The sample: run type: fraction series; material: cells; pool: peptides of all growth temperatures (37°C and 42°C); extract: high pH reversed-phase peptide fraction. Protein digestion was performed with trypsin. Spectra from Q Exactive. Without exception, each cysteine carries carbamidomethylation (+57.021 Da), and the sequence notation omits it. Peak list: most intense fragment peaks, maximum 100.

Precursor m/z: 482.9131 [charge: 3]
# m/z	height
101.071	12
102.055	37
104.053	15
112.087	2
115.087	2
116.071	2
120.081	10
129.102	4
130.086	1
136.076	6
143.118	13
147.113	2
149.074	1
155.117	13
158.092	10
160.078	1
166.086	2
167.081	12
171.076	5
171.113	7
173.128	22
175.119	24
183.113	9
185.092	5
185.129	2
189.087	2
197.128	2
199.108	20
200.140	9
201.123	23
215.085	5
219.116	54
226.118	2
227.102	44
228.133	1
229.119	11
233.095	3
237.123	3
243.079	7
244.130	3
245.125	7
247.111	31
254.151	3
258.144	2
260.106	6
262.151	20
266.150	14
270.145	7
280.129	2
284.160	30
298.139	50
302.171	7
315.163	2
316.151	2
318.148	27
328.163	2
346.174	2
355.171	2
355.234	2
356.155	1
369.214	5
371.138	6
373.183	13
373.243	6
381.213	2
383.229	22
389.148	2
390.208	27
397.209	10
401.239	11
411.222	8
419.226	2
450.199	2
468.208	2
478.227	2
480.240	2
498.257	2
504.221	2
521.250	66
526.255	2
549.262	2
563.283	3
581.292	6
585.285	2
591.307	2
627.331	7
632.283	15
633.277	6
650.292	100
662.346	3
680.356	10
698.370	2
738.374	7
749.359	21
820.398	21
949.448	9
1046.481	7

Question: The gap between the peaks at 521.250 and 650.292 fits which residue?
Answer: The distance between the peaks is 129.042, which fits the residue mass of glutamate (E), 129.043.

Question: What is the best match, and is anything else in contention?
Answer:
- ISTVPEAVEMQSR, confident

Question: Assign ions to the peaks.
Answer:
mz,ion
101.07,immonium Q
102.06,immonium E
104.05,immonium M
112.09,immonium R-NH3
143.12,AV-CO internal
158.09,y1-NH3
171.08,ST-H2O internal
171.11,AV internal
173.13,a2
175.12,y1
183.11,b2-H2O
189.09,ST internal
197.13,VP internal
199.11,PE-CO internal
201.12,b2
227.10,PE internal
229.12,VE internal
245.13,y2-NH3
260.11,MQ internal
262.15,y2
280.13,PEA-H2O internal
284.16,b3-H2O
298.14,PEA internal
302.17,b3
371.14,EMQ-H2O internal
373.18,y3-NH3
373.24,a4
383.23,b4-H2O
389.15,EMQ internal
390.21,y3
397.21,VPEA internal
401.24,b4
504.22,y4-NH3
521.25,y4
627.33,b6
632.28,y5-H2O
650.29,y5
680.36,b7-H2O
698.37,b7
749.36,y6
820.40,y7
949.45,y8

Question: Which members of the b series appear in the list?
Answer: b2, b3, b4, b6 and b7.

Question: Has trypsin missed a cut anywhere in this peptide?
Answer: None.

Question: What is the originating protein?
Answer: 2-oxoglutarate dehydrogenase E1 component (sucA, P0AFG5), residues 561 to 573.